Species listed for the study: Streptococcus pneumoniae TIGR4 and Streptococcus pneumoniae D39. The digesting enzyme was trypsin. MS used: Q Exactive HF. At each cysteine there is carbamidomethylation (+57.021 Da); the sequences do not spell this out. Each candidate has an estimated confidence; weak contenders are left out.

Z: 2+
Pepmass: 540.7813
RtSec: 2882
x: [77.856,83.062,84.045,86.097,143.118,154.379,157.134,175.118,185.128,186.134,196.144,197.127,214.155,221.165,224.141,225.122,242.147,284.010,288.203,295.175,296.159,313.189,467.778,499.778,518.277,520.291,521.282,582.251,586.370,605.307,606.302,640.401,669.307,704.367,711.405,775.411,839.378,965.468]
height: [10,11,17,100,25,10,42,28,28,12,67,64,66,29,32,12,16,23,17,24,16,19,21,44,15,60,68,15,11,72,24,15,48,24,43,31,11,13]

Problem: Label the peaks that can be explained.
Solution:
86.097,imm L/I
605.307,y5-CH4SO
214.155,a2
669.307,y5
224.141,b2-H2O
775.411,y7-CH4SO
175.118,y1
295.175,b3-H2O
313.189,b3
84.045,imm Q-NH3
288.203,y2
242.147,b2
296.159,b3-NH3
518.277,y4-CH4SO
225.122,b2-NH3

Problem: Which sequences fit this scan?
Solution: QLAVSM[Oxidation]M[Oxidation]IR
Conf.: near certain

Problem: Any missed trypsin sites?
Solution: Missed cleavages: none.

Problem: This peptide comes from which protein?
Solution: Aminopeptidase (pepN, A0A0H2ZN13, Streptococcus pneumoniae), residues 638 to 646.

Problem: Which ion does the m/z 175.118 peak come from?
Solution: m/z 175.118 is y1: the last residue (R), charge 1+.